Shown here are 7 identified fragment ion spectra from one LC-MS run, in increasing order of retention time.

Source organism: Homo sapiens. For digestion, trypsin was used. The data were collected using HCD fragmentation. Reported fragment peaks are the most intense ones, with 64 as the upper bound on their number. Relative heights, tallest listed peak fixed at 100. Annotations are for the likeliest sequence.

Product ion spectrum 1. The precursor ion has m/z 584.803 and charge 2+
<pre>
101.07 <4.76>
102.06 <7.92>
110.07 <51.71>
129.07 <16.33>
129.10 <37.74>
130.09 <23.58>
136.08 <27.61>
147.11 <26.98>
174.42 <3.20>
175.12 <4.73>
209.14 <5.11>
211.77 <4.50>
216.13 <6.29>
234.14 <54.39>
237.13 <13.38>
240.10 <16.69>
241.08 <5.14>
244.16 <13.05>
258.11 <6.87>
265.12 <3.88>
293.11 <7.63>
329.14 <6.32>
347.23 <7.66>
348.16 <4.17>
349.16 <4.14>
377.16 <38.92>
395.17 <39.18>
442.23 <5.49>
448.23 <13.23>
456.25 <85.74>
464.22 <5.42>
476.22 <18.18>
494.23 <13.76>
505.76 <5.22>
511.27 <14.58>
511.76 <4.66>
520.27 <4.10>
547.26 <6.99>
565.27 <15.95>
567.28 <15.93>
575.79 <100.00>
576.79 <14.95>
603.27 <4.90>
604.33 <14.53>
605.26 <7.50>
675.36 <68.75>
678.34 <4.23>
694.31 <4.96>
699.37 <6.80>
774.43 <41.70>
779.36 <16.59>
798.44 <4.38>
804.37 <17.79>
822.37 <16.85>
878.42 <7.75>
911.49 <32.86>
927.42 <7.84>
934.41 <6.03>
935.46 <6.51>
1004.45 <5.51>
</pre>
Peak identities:
- 147.11: y1 +K
- 234.14: y2 +S
- 347.23: y3 +I
- 604.33: y5 +EQ
- 675.36: y6 +A
- 774.43: y7 +V
- 911.49: y8 +H
- 456.25: y8²⁺
- 258.11: b2 +EQ
- 395.17: b3 +H
- 494.23: b4 +V
- 565.27: b5 +A
- 694.31: b6 +E
- 822.37: b7 +Q
- 935.46: b8 +I
- 129.10: y1-H2O
- 130.09: y1-NH3
- 216.13: y2-H2O
- 511.27: y9-H2O²⁺
- 511.76: y9-NH3²⁺
- 240.10: b2-H2O
- 241.08: b2-NH3
- 377.16: b3-H2O
- 476.22: b4-H2O
- 547.26: b5-H2O
- 804.37: b7-H2O
- 102.06: a1
- 575.79: precursor-H2O²⁺
- 209.14: HV-CO internal
- 237.13: HV internal
- 329.14: AEQ internal
- 442.23: AEQI internal
- 101.07: imm Q
- 110.07: imm H
Top hit: EQHVAEQISK (prob. 99%)

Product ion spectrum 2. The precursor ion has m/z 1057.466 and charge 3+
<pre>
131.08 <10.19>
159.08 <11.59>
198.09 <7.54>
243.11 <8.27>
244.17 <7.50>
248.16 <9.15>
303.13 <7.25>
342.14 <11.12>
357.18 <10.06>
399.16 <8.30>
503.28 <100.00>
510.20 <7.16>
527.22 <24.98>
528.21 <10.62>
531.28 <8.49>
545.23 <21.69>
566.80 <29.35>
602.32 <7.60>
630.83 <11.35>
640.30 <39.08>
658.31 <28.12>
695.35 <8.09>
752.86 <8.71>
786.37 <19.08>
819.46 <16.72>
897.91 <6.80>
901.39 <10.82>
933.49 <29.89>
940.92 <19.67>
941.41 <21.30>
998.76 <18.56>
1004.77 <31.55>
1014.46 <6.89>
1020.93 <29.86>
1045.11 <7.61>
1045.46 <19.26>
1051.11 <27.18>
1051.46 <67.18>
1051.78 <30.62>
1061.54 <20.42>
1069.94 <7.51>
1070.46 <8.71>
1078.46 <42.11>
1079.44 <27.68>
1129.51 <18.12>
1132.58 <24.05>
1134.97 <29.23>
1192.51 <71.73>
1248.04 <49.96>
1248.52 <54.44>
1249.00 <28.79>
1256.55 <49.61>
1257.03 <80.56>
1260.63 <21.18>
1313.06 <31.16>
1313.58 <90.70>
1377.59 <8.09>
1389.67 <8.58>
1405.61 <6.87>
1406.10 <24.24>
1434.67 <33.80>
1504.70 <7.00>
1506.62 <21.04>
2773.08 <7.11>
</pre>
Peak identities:
- 248.16: y2 +TK
- 503.28: y5 +PSA
- 819.46: y8 +STK
- 933.49: y9 +N
- 1061.54: y10 +Q
- 531.28: y10²⁺
- 1132.58: y11 +A
- 566.80: y11²⁺
- 602.32: y12²⁺ +A
- 1260.63: y13 +G
- 630.83: y13²⁺
- 1389.67: y14 +E
- 695.35: y14²⁺
- 1504.70: y15 +D
- 752.86: y15²⁺
- 940.92: y19²⁺
- 1020.93: y20²⁺ +C[Carbamidomethyl]
- 1078.46: y21²⁺ +D
- 1134.97: y22²⁺ +L
- 1192.51: y23²⁺ +D
- 1256.55: y24²⁺ +Q
- 1313.06: y25²⁺ +L
- 1405.61: y27²⁺ +GQ
- 159.08: b2 +GT
- 303.13: b4 +GS
- 545.23: b7 +GGQ
- 658.31: b8 +L
- 786.37: b9 +Q
- 901.39: b10 +D
- 1014.46: b11 +L
- 1129.51: b12 +D
- 1069.94: y21-NH3²⁺
- 1248.04: y24-NH3²⁺
- 198.09: b3-H2O
- 342.14: b5-H2O
- 399.16: b6-H2O
- 527.22: b7-H2O
- 528.21: b7-NH3
- 640.30: b8-H2O
- 131.08: a2
- 1051.11: precursor-H2O³⁺
- 1051.46: precursor-NH3³⁺
- 243.11: QN internal
- 357.18: LQD internal
- 1406.10: y27²⁺ isotope
Top hit: GTGSGGQLQDLDC[Carbamidomethyl]SSSDDEGAAQNSTKPSATK as its M+1 isotope (prob. 90%)

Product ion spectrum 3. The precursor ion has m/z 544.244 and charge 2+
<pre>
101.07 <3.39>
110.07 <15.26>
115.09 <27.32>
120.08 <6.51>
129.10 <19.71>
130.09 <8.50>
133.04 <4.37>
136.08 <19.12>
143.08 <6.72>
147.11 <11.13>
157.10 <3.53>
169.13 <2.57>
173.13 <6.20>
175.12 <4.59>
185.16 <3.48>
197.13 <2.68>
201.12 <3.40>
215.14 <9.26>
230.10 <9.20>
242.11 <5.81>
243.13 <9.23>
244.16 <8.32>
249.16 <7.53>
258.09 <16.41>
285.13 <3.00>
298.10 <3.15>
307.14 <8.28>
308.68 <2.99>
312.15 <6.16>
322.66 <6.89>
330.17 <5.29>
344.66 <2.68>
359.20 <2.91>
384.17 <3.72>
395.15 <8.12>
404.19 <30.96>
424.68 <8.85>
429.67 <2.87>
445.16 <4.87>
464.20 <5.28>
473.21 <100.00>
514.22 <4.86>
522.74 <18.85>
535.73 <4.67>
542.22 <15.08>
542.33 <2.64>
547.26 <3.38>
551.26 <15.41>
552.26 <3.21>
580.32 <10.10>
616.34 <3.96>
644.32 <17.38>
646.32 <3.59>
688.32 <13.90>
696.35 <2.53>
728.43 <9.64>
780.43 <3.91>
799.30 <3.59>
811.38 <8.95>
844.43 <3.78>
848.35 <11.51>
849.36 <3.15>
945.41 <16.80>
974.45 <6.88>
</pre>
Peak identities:
- 147.11: y1 +K
- 307.14: y2 +C[Carbamidomethyl]
- 404.19: y3 +P
- 551.26: y4 +F
- 688.32: y5 +H
- 344.66: y5²⁺
- 848.35: y6 +C[Carbamidomethyl]
- 424.68: y6²⁺
- 945.41: y7 +P
- 473.21: y7²⁺
- 143.08: b1 +[Carbamyl]-V
- 129.10: y1-H2O
- 130.09: y1-NH3
- 115.09: a1
- 535.73: precursor-NH3²⁺
- 230.10: PC[Carbamidomethyl]-CO internal
- 258.09: PC[Carbamidomethyl] internal
- 285.13: HF internal
- 298.10: C[Carbamidomethyl]H internal
- 395.15: PC[Carbamidomethyl]H internal
- 445.16: C[Carbamidomethyl]HF internal
- 542.22: PC[Carbamidomethyl]HF internal
- 799.30: PC[Carbamidomethyl]HFPC[Carbamidomethyl] internal
- 110.07: imm H
- 120.08: imm F
- 133.04: imm C(cam)
Top hit: [Carbamyl]-VPC[Carbamidomethyl]HFPC[Carbamidomethyl]K (prob. 99%)

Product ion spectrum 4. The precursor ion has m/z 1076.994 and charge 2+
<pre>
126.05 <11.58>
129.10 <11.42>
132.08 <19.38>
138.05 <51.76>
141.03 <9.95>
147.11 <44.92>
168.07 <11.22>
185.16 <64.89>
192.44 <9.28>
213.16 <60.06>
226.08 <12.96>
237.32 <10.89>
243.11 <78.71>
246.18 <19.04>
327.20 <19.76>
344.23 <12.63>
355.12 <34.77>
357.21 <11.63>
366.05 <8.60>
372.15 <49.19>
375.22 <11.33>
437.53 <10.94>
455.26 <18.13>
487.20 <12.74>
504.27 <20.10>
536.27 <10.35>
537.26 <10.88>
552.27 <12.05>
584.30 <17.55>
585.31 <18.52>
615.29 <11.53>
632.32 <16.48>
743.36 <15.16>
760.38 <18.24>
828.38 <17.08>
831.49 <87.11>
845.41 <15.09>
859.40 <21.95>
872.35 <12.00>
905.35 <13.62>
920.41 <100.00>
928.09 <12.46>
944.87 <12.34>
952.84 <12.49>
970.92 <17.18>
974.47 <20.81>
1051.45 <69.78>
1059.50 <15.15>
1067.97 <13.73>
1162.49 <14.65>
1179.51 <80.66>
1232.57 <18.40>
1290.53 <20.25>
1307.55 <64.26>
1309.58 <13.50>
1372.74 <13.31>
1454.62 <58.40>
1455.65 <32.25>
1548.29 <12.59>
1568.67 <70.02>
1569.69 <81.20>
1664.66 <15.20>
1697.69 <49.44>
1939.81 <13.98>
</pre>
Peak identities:
- 147.11: y1 +K
- 246.18: y2 +V
- 375.22: y3 +E
- 504.27: y4 +E
- 632.32: y5 +Q
- 760.38: y6 +Q
- 920.41: y7 +C[Carbamidomethyl]
- 1051.45: y8 +M
- 1179.51: y9 +Q
- 1307.55: y10 +Q
- 1454.62: y11 +F
- 1568.67: y12 +N
- 1697.69: y13 +E
- 1939.81: y15 +NQ
- 213.16: b2 +VI
- 327.20: b3 +N
- 455.26: b4 +Q
- 584.30: b5 +E
- 845.41: b7 +NF
- 1232.57: b10 +QQM
- 129.10: y1-H2O
- 357.21: y3-H2O
- 615.29: y5-NH3
- 743.36: y6-NH3
- 1162.49: y9-NH3
- 1290.53: y10-NH3
- 828.38: b7-NH3
- 185.16: a2
- 1067.97: precursor-NH3²⁺
- 243.11: NQ internal
- 372.15: NQE internal
- 585.31: b5 isotope
Top hit: VINQENFQQMC[Carbamidomethyl]QQEEVK as its M+1 isotope (prob. 90%)

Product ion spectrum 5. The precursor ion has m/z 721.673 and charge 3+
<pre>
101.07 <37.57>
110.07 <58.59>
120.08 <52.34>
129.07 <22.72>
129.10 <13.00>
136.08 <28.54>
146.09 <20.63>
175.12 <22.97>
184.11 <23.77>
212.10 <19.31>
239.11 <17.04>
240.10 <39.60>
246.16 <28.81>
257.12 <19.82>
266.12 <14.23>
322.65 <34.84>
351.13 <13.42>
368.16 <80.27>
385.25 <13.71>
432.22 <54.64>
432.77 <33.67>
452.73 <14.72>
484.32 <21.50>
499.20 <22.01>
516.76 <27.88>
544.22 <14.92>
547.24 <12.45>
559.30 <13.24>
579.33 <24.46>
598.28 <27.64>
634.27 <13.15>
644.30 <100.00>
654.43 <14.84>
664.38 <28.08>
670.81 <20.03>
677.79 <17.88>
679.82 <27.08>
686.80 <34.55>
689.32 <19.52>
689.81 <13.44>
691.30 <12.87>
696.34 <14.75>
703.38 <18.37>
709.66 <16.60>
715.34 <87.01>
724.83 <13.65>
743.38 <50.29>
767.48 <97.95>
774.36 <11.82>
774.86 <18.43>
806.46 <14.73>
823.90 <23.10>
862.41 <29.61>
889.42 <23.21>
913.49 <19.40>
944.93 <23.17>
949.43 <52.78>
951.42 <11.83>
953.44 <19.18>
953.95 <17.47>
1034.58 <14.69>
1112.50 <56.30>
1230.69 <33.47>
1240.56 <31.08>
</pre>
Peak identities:
- 175.12: y1 +R
- 246.16: y2 +A
- 432.22: y4 +GE
- 547.24: y5 +D
- 644.30: y6 +P
- 322.65: y6²⁺
- 715.34: y7 +A
- 862.41: y8 +F
- 949.43: y9 +S
- 1112.50: y10 +Y
- 1240.56: y11 +Q
- 689.32: y12²⁺ +H
- 724.83: y13²⁺ +A
- 774.36: y14²⁺ +V
- 823.90: y15²⁺ +V
- 889.42: y16²⁺ +M
- 257.12: b2 +QQ
- 944.93: y17-NH3²⁺
- 239.11: b2-H2O
- 240.10: b2-NH3
- 368.16: b3-NH3
- 499.20: b4-NH3
- 696.34: b6-H2O
- 452.73: b8-H2O²⁺
- 516.76: b9-H2O²⁺
- 101.07: a1
- 266.12: HQ internal
- 110.07: imm H
- 120.08: imm F
- 136.08: imm Y
- 774.86: y14²⁺ isotope
Top hit: QQQMVVAHQYSFAPDGEAR as its M+1 isotope (prob. 90%)

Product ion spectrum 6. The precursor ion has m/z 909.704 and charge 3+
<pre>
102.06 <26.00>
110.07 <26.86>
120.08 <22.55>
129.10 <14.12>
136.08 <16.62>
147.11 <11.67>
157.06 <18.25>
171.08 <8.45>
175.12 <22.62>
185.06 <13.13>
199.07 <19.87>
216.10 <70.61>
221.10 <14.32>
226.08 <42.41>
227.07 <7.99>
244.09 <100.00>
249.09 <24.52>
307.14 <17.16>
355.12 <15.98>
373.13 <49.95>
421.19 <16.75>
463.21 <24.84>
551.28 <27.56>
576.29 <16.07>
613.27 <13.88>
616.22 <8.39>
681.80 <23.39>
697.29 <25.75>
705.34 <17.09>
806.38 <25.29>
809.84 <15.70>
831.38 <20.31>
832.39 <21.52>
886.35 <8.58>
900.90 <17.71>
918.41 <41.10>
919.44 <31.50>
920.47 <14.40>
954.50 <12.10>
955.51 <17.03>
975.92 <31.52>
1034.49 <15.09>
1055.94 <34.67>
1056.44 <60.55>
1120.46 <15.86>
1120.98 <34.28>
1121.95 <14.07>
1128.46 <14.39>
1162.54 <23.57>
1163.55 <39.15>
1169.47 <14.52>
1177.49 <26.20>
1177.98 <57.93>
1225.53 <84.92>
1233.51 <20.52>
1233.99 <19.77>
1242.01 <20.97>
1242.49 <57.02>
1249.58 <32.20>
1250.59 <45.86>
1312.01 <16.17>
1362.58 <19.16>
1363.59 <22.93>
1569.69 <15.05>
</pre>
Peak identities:
- 147.11: y1 +K
- 307.14: y2 +C[Carbamidomethyl]
- 421.19: y3 +N
- 697.29: y5 +FE
- 1128.46: y9
- 1225.53: y10 +P
- 613.27: y10²⁺
- 1362.58: y11 +H
- 681.80: y11²⁺
- 918.41: y15²⁺
- 975.92: y16²⁺ +D
- 1055.94: y17²⁺ +C[Carbamidomethyl]
- 1120.46: y18²⁺ +E
- 1177.49: y19²⁺ +N
- 1242.01: y20²⁺ +E
- 244.09: b2 +NE
- 373.13: b3 +E
- 616.22: b5 +NE
- 129.10: y1-H2O
- 1233.51: y20-NH3²⁺
- 226.08: b2-H2O
- 227.07: b2-NH3
- 355.12: b3-H2O
- 216.10: a2
- 102.06: imm E
- 110.07: imm H
- 120.08: imm F
- 1056.44: y17²⁺ isotope
- 1177.98: y19²⁺ isotope
- 1363.59: y11 isotope
Top hit: NEENEC[Carbamidomethyl]DSC[Carbamidomethyl]LIHPGC[Carbamidomethyl]TIFENC[Carbamidomethyl]K as its M+1 isotope (prob. 90%)

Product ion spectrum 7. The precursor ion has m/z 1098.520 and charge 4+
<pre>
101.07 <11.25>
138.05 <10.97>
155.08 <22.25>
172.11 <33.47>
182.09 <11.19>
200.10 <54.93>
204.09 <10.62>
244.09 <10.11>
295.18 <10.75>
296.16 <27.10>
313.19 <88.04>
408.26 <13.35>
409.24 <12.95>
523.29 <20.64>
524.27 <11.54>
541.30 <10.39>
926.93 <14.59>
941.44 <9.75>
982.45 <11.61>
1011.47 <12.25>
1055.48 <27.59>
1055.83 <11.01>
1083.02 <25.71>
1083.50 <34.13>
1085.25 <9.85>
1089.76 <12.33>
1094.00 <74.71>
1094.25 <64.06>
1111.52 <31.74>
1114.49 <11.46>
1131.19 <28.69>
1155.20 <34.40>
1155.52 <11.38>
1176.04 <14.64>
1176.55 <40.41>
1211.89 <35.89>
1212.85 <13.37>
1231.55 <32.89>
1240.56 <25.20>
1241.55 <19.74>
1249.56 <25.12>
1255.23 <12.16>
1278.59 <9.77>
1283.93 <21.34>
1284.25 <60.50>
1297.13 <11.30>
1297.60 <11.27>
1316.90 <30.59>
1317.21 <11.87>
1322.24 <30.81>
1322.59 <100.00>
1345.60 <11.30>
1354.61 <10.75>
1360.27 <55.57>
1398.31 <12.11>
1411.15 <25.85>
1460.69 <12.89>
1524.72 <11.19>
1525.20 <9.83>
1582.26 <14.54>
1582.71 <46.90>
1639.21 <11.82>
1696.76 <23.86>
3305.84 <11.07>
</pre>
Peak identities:
- 1345.60: y11
- 926.93: y16²⁺
- 1083.02: y19²⁺ +PSK
- 1111.52: y20²⁺ +G
- 1176.04: y21²⁺ +E
- 1411.15: y25²⁺
- 1460.69: y26²⁺ +V
- 1524.72: y27²⁺ +Q
- 1582.26: y28²⁺ +D
- 1131.19: y30³⁺ +DI
- 1211.89: y33³⁺ +GNA
- 1283.93: y35³⁺ +SE
- 1322.24: y36³⁺ +D
- 200.10: b2 +QA
- 313.19: b3 +L
- 541.30: b5 +LD
- 1114.49: b11
- 1231.55: y22-NH3²⁺
- 182.09: b2-H2O
- 295.18: b3-H2O
- 296.16: b3-NH3
- 408.26: b4-H2O
- 409.24: b4-NH3
- 523.29: b5-H2O
- 524.27: b5-NH3
- 982.45: b10-NH3
- 101.07: a1
- 172.11: a2
- 1094.00: precursor-NH3⁴⁺
- 155.08: GP internal
- 244.09: DQ internal
- 1094.25: precursor-NH3⁴⁺ isotope
- 1176.55: y21²⁺ isotope
- 1322.59: y36³⁺ isotope
Top hit: QALLDSEGNADIDQVDNLQEGPSKPVHSSTNYDDAMQFLK as its M+1 isotope (prob. 85%)